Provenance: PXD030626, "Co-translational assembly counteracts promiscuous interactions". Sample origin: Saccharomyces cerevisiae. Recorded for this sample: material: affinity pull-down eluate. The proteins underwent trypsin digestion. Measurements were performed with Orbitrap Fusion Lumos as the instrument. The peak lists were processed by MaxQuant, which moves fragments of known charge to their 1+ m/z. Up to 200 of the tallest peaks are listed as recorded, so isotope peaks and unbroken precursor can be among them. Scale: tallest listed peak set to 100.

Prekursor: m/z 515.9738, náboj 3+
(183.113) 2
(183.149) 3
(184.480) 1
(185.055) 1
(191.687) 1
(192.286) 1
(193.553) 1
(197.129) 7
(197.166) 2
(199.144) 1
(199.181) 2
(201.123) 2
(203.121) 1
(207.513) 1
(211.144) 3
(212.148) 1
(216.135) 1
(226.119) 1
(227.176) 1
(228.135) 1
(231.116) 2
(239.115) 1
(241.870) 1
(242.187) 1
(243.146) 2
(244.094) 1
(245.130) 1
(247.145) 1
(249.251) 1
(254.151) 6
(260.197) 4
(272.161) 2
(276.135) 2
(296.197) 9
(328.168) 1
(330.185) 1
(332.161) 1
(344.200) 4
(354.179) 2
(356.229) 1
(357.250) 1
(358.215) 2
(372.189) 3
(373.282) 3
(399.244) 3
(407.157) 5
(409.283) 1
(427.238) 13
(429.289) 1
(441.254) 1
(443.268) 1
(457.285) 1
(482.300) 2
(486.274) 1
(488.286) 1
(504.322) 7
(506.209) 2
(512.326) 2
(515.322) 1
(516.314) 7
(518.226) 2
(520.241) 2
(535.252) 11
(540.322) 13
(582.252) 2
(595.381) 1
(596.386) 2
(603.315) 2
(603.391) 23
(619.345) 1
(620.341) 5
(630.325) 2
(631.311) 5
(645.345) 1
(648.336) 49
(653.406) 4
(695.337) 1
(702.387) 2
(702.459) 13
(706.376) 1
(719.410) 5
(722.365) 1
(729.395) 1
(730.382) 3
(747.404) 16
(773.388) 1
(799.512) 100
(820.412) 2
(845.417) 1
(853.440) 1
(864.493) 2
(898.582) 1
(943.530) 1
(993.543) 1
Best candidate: KNEYLVPVVMILK, 0.99
Calculated mass: 1544.9000 Da
Precursor error: -0.3 ppm
Share of listed intensity explained: 81%
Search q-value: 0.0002
Taxon: Saccharomyces cerevisiae
Order taken from the database: K1-N2, L12-K13
Fragment annotation:
mz,ion
799.512,y7
648.336,b5
603.391,y5
747.404,b6
427.238,PVVM internal
540.322,PVVMI internal
702.459,y6
535.252,b4
296.197,VPV internal
197.129,VP internal
504.322,y4
631.311,b5-NH3
620.341,a5
407.157,NEY internal
719.410,a6
653.406,PVVMIL internal
260.197,y2
344.200,VMI internal
373.282,y3
372.189,b3
730.382,b6-NH3
630.325,b5-H2O
520.241,NEYL internal
243.146,b2
199.181,IL-CO internal
231.116,VM internal
354.179,b3-H2O
518.226,b4-NH3
358.215,MIL internal
330.185,VVM internal
244.094,NE internal
245.130,MI internal
443.268,VVMI internal
409.283,LVPV internal
898.582,y8
729.395,b6-H2O
226.119,b2-NH3
457.285,VMIL internal
227.176,IL internal
242.187,y2-H2O
943.530,b8
203.121,VM-CO internal
199.144,VV internal